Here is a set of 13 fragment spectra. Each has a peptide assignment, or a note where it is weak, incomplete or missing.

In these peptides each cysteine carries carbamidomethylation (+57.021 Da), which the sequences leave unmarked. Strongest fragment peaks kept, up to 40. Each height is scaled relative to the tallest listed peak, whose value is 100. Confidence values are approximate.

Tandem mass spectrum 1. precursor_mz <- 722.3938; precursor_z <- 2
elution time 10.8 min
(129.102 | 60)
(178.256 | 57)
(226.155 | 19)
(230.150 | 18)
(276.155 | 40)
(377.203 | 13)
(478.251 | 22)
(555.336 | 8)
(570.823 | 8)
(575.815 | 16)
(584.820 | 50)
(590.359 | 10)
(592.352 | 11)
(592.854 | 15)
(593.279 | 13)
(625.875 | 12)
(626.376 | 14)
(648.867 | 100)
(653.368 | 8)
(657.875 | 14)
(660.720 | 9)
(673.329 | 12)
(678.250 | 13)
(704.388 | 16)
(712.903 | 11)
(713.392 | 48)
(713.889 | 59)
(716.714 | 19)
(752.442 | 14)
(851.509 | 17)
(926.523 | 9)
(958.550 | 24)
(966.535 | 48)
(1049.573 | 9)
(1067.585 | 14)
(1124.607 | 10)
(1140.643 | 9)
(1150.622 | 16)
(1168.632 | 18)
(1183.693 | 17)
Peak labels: b11(2+) at 648.867; p-18(2+) iso1 at 713.889; b10(2+) at 584.820; p-18(2+) at 713.392; b8 at 966.535; y2 at 276.155; y4 at 478.251; int(TK) at 230.150; b10 at 1168.632; b7 at 851.509; b10-18 at 1150.622; b10-18(2+) at 575.815; b6 at 752.442; y11-18(2+) at 657.875; b9 at 1067.585; y5 at 593.279; y3 at 377.203; a10 at 1140.643; b9-18 at 1049.573; b5 at 653.368
Peptide: [-17.0265]-QERKKVVDTTKE
Posterior probability: 99%
Runners-up: none in contention

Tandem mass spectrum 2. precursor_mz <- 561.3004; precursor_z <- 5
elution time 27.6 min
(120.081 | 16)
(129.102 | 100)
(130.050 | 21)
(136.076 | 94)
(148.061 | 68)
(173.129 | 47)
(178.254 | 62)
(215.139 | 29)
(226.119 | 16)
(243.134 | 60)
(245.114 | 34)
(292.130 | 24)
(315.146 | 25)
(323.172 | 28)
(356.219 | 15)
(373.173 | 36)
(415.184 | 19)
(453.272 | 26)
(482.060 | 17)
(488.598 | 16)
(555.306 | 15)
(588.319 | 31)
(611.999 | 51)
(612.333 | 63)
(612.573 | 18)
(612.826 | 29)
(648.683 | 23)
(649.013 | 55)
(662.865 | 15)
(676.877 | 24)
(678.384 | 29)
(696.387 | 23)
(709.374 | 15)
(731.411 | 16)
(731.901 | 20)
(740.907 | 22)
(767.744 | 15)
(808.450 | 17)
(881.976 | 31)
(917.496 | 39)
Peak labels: imm. Y at 136.076; y1 at 148.061; y19(3+) iso1 at 612.333; b2 at 243.134; y19(3+) at 611.999; y19(2+) at 917.496; y4 at 373.173; y18(3+) at 588.319; y18(2+) at 881.976; a2 at 215.139; b6 at 678.384; int(PPQ) at 323.172; b4 at 453.272; int(QY) at 292.130; y13(2+) at 696.387; y1-18 at 130.050; int(PQ) at 226.119; b3 at 356.219
Peptide: LEIPPQYQAGGSGIHRPVAKKAMPGAE
Posterior probability: 90%
Runners-up: none in contention

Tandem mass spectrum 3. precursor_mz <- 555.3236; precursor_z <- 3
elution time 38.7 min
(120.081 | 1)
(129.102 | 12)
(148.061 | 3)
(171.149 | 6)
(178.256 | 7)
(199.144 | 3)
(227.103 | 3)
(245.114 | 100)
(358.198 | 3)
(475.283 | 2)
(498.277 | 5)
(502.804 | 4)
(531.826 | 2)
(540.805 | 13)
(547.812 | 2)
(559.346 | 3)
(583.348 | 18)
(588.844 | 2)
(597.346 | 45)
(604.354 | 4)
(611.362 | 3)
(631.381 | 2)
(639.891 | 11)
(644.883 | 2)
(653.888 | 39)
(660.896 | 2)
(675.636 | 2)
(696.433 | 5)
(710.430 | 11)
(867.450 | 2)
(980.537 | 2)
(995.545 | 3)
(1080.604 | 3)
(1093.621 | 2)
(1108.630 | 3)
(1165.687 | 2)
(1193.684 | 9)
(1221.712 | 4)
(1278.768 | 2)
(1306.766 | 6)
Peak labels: y2 at 245.114; b10(2+) at 597.346; b11(2+) at 653.888; b9(2+) at 540.805; b12(2+) at 710.430; b10 at 1193.684; b11 at 1306.766; a2 at 171.149; y3 at 358.198; b9 at 1080.604; y1 at 148.061; b2 at 199.144; y2-18 at 227.103; b11-18(2+) at 644.883; b8(2+) at 475.283; a11 at 1278.768; a10 at 1165.687
Peptide: VVKTHLRDMIILPE
Posterior probability: 99%
Runners-up: none in contention

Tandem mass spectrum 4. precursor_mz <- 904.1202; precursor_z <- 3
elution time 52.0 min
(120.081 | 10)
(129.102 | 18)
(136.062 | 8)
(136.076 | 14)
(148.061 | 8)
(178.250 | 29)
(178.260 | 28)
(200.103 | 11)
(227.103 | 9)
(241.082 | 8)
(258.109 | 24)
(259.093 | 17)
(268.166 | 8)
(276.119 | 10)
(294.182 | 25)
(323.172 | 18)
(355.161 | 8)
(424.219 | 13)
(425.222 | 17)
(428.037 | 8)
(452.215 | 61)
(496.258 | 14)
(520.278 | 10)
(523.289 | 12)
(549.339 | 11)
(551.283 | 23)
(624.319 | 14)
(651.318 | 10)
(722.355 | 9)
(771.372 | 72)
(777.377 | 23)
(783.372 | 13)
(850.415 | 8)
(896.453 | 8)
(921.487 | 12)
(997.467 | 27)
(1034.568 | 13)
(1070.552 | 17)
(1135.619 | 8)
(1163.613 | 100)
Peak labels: b12 at 1163.613; y7 at 771.372; int(EPPQ) at 452.215; y9 at 997.467; int(PPV) at 294.182; y2-18 at 258.109; int(PPQEV) at 551.283; int(PPQ) at 323.172; int(PPVM) at 425.222; y2-17 at 259.093; int(PPVMAQ) at 624.319; int(PPVMA) at 496.258; b11 at 1034.568; b10 at 921.487; b6 at 549.339; int(PEPPV) at 520.278; int(PEPPVM) at 651.318; y2 at 276.119; b3 at 268.166; int(PQE) at 355.161; a12 at 1135.619; y1 at 148.061
Peptide: LPGLPAPSMGLEPPQEVPEPPVMAQE
Posterior probability: 90%
Runners-up: none in contention

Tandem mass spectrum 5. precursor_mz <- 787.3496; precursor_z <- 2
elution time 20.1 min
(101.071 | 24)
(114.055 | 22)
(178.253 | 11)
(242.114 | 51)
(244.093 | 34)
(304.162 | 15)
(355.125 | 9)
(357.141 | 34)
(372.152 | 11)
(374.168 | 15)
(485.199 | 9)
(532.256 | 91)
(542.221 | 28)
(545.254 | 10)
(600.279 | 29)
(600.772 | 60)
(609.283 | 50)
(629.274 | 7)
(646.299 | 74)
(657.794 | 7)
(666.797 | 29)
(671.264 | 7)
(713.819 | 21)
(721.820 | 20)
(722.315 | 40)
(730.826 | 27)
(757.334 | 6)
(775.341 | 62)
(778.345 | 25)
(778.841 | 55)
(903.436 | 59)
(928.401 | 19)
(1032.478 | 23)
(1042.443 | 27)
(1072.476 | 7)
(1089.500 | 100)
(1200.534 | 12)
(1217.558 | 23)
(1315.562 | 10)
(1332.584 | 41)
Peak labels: y9 at 1089.500; y4 at 532.256; y5 at 646.299; y6 at 775.341; y10-17(2+) at 600.772; y7 at 903.436; p-17(2+) at 778.841; b2 at 242.114; y10(2+) at 609.283; y11 at 1332.584; y12-17(2+) at 722.315; int(QD) at 244.093; b3 at 357.141; y11(2+) at 666.797; y10-18(2+) at 600.279; b5 at 542.221; y12(2+) at 730.826; b9 at 1042.443; p-18(2+) at 778.345; imm. Q at 101.071; y10 at 1217.558; y8 at 1032.478; b1 at 114.055; b12(2+) at 713.819; y12-18(2+) at 721.820; b8 at 928.401; y2 at 304.162; y10-17 at 1200.534; int(QDQ) at 372.152; y11-17 at 1315.562; y9(2+) at 545.254; b4 at 485.199; y11-18(2+) at 657.794; y9-17 at 1072.476; y5-17 at 629.274; b6 at 671.264; y6-18 at 757.334
Peptide: [+42.0106]-AQDQGEKENPMRE
Posterior probability: 99%
Runners-up: none in contention

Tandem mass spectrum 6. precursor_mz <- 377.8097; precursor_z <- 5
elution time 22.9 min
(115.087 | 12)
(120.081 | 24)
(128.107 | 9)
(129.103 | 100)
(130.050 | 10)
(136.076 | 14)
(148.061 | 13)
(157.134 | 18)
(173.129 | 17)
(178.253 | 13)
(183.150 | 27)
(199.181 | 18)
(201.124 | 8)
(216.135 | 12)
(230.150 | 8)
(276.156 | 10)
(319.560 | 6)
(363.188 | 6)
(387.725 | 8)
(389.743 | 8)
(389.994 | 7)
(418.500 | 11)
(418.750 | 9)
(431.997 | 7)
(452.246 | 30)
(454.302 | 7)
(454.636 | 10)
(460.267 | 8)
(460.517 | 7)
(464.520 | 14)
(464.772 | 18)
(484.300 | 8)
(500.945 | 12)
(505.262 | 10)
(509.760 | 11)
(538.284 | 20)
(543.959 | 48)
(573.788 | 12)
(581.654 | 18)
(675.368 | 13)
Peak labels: y13(3+) at 543.959; y7(2+) at 452.246; y14(3+) at 581.654; y1 at 148.061; a2 at 115.087; y9(2+) at 573.788; y8(2+) at 509.760; y1-18 at 130.050; int(QRAK) at 484.300
Peptide: AALQRAKQDMARQLRE
Posterior probability: 90%
Runners-up: none in contention

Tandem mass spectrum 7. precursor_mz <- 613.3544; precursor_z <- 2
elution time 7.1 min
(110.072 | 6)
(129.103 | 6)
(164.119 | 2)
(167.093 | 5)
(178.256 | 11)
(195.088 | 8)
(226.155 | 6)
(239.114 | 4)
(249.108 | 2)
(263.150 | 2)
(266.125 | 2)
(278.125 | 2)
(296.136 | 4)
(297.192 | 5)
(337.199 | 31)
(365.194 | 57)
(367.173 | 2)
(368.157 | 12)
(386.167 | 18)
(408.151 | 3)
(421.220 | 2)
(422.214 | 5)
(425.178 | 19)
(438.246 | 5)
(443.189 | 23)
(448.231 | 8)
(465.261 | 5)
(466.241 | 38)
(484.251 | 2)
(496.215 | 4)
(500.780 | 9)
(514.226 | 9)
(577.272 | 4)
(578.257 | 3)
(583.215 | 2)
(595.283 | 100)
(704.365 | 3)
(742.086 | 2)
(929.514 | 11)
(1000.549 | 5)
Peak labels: y9 at 929.514; y10(2+) at 500.780; b2 at 226.155; y10 at 1000.549; b3 at 297.192; y9(2+) at 465.261; y7 at 704.365
Peptide: PKAPKGKSAGRE
Posterior probability: 90%
Runners-up: none in contention

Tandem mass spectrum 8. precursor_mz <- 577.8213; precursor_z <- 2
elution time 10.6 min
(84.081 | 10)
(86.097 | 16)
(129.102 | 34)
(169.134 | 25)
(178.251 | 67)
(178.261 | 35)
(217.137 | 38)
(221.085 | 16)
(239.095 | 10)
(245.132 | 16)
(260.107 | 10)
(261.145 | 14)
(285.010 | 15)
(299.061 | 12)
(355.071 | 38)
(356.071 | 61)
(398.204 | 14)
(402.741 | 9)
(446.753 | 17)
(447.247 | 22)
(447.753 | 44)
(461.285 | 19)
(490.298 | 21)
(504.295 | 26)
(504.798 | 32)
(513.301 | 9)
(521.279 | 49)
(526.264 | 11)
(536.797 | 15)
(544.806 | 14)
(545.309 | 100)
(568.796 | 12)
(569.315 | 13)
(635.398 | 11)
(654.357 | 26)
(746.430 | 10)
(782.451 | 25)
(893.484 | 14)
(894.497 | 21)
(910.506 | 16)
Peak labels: y8(2+) at 521.279; b7(2+) at 447.753; a2 at 217.137; b8(2+) iso1 at 504.798; b8(2+) at 504.295; y5 at 654.357; y6 at 782.451; y7-17(2+) at 447.247; b7 at 894.497; y7-18(2+) at 446.753; b2 at 245.132; y7 at 910.506; imm. L/I at 86.097; y3 at 398.204; y7-17 at 893.484; y2 at 261.145; y4 at 526.264; imm. K-17 at 84.081
Peptide: IMQKKQHLE
Posterior probability: 99%
Runners-up: none in contention

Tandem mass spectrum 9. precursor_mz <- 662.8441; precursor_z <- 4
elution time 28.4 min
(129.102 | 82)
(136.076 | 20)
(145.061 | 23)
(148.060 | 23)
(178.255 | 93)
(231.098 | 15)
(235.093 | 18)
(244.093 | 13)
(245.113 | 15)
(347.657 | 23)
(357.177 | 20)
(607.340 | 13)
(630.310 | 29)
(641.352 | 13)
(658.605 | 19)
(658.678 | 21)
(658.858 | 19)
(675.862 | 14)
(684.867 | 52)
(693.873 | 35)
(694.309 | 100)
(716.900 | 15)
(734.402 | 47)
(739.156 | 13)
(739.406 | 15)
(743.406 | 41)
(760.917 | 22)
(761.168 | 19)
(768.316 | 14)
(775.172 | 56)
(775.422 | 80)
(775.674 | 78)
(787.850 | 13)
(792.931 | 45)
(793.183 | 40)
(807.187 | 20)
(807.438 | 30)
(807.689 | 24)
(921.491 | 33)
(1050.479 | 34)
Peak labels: y6 at 694.309; b14-18(2+) at 684.867; b15-18(2+) at 734.402; b15(2+) at 743.406; b14(2+) at 693.873; y10 at 1050.479; b19(2+) at 921.491; y6-64 at 630.310; y6(2+) at 347.657; y1 at 148.060; int(LGAD) at 357.177; int(GAD) at 244.093; b13-18(2+) at 641.352
Peptide: TAKATPRLASTNSSVLGADLPSSM[+15.9949]KE
Posterior probability: 60%
Runners-up: none in contention

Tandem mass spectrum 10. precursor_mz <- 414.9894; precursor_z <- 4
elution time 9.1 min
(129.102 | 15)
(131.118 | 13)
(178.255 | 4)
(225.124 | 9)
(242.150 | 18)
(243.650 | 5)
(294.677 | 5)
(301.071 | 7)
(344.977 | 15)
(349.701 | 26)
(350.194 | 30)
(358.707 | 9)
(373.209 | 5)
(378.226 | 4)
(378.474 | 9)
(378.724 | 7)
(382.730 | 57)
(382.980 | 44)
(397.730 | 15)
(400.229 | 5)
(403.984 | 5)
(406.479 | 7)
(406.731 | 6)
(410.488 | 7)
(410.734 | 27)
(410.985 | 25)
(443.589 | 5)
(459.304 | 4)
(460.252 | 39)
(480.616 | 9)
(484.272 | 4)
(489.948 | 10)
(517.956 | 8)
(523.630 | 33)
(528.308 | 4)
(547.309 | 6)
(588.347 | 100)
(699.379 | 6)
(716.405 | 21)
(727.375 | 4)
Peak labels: p-17(4+) at 410.734; p-17(4+) iso1 at 410.985; p-18(4+) at 410.488; y11(3+) at 443.589; b4 at 400.229; y8-17(2+) at 528.308; b9-17(2+) at 484.272
Peptide: ATRANASRRKLQRE
Posterior probability: 60%
Runners-up: none in contention

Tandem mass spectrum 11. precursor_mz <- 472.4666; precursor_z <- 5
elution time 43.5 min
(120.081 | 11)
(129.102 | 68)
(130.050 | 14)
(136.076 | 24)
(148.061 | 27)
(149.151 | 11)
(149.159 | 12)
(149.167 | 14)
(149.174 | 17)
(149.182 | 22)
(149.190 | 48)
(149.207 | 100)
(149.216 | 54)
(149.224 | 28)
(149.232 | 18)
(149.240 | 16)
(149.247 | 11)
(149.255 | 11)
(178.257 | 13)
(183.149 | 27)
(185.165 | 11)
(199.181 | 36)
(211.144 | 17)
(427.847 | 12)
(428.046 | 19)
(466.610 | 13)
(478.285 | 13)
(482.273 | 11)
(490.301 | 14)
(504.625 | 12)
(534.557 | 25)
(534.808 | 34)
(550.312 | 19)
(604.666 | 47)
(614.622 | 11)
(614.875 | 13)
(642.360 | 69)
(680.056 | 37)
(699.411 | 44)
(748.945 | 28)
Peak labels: b13(2+) at 699.411; b14(2+) at 748.945; y1 at 148.061; y1-18 at 130.050; b13(3+) at 466.610
Peptide: ASRLKSILKLDGDVLMKDVQE
Posterior probability: 60%
Runners-up: none in contention

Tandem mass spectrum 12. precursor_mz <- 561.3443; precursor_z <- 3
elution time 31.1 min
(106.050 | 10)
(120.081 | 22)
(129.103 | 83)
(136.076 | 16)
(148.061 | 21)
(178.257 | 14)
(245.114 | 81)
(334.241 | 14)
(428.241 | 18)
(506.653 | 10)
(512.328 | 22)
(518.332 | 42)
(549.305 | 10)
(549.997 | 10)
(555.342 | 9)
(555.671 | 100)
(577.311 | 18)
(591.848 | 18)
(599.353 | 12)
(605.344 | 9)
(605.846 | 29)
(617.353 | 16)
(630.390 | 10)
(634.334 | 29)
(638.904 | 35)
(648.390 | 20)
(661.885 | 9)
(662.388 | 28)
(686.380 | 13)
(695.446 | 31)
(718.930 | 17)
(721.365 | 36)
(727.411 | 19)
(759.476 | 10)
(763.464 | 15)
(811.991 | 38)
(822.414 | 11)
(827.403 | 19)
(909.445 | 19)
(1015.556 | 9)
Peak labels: p-17(3+) at 555.671; b12-17(2+) at 638.904; b13-17(2+) at 695.446; y1 at 148.061; y14(2+) at 763.464; b5(2+) at 334.241; b14-17(2+) at 759.476; y10 at 1015.556; p-18(3+) at 555.342
Peptide: RLKIRGSLARAALQE
Posterior probability: 60%
Runners-up: none in contention

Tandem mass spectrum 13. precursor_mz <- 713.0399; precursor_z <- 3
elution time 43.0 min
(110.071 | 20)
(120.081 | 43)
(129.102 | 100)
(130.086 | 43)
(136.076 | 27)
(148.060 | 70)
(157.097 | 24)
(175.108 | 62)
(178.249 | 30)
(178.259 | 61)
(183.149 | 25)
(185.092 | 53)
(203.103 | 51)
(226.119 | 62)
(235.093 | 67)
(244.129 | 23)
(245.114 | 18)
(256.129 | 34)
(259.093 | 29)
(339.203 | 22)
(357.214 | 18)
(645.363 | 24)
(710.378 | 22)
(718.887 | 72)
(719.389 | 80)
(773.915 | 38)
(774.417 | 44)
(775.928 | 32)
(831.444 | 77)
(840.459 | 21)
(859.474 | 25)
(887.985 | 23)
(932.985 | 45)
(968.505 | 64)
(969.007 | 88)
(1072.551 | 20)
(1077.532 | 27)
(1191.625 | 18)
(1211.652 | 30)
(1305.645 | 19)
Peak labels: b14(2+) iso1 at 719.389; b16(2+) at 831.444; b14(2+) at 718.887; y1 at 148.060; y2 at 235.093; int(PGA) at 226.119; imm. F at 120.081; b11 at 1211.652; b17(2+) at 887.985; int(PQL) at 339.203; b14-17(2+) at 710.378
Peptide: [-17.0265]-QAFLARLKGQDPGAPQLQSE
Posterior probability: 90%
Runners-up: none in contention

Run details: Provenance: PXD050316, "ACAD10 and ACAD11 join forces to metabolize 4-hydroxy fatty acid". Material from Homo sapiens was analysed. HA/SBP-tagged ACAD10 affinity-purified from HepG2 lysate with anti-HA or streptavidin beads; S-Trap digestion with trypsin/LysC; nano-LC reversed-phase C18 gradient; Orbitrap Fusion Lumos DDA with HCD, Orbitrap MS1/MS2; Proteome Discoverer Sequest search. Sample details: material: cell lysate affinity pull-down; extract: anti-HA pull-down. These are HCD spectra acquired on Orbitrap Fusion Lumos.